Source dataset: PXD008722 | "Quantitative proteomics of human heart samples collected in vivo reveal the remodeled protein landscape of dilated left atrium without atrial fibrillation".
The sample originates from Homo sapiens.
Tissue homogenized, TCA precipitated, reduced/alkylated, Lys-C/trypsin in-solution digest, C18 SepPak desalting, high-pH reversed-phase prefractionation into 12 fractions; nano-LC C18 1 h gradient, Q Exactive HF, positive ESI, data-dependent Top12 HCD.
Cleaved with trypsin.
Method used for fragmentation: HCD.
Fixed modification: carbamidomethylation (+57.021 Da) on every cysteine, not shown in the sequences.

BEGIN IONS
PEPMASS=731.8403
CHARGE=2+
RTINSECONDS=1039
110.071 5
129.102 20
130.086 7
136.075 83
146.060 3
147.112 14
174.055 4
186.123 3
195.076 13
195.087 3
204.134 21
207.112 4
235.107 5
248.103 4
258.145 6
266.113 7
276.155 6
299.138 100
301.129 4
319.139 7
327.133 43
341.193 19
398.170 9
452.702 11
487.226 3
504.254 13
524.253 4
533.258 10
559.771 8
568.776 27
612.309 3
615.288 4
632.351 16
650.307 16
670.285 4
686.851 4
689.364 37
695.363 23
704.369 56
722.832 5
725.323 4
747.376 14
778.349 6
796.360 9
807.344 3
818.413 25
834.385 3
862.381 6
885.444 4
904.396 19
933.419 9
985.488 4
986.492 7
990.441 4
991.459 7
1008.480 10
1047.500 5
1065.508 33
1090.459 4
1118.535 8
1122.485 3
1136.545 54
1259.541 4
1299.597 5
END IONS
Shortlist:
1. YYAGW(+3.99)ADKYHGK (confidence 90%)
Mods: oxidation to kynurenine on W5 | Formula: C69H91N17O19 | Bond coverage: 11 of 11 | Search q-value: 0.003 | Protein match: Aldehyde dehydrogenase, mitochondrial (ALDH2, P05091) | Position in protein: 148-159 | Measured neutral mass: 1461.666 Da | Order not fixed by the main ion series: none
Ions assigned: 147.112 [y1], 204.134 [y2], 341.193 [y3], 504.254 [y4], 632.351 [y5], 747.376 [y6], 818.413 [y7], 1008.480 [y8], 1065.508 [y9], 533.258 [y9++], 1136.545 [y10], 568.776 [y10++], 1299.597 [y11], 650.307 [y11++], 327.133 [b2], 398.170 [b3], 1122.485 [b9], 1259.541 [b10], 129.102 [y1-H2O], 130.086 [y1-NH3], 186.123 [y2-H2O], 487.226 [y4-NH3], 991.459 [y8-NH3], 1047.500 [y9-H2O], 524.253 [y9-H2O++], 1118.535 [y10-H2O], 559.771 [y10-H2O++], 299.138 [a2], 722.832 [p-H2O++], 195.087 [int HG], 207.112 [int YA-CO], 235.107 [int YA], 248.103 [int GW(+3.99)], 301.129 [int YH], 319.139 [int AGW(+3.99)], 110.071 [immonium H], 136.075 [immonium Y]